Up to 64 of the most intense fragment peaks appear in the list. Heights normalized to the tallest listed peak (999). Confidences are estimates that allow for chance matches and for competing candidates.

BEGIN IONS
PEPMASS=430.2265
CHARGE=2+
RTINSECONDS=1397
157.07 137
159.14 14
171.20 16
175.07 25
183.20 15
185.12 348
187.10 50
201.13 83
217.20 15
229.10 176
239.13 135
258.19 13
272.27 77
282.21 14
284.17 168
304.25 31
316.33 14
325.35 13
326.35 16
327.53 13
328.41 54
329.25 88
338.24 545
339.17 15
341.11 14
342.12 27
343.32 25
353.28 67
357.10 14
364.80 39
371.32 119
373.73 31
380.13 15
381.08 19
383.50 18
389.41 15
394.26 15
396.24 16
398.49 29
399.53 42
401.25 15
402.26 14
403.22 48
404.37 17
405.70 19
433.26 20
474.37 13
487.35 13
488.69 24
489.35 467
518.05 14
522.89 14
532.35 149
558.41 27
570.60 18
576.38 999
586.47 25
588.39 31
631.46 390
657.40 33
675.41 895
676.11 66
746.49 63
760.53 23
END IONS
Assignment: LAVSGC[+57.0215]PR
Estimated confidence: 99%
Other contenders: none close
Modified residues: carbamidomethylation on C6
Calculated mass: 858.4382 Da
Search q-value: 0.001
Measured neutral mass: 858.438 Da
Order taken from the database: G5-C6
Fragment assignments:
m/z 576.38: y5
m/z 675.41: y6
m/z 338.24: y6++
m/z 489.35: y4
m/z 185.12: b2
m/z 284.17: b3
m/z 157.07: a2 or y1-H2O
m/z 371.32: b4
m/z 329.25: y6-H2O++
m/z 272.27: y2
m/z 353.28: b4-H2O
m/z 746.49: y7
m/z 373.73: y7++
m/z 588.39: b6
m/z 558.41: y5-H2O
m/z 175.07: y1

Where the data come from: Proteins were proteolysed with trypsin. Fragment masses are of low resolution, good to about 0.5 m/z.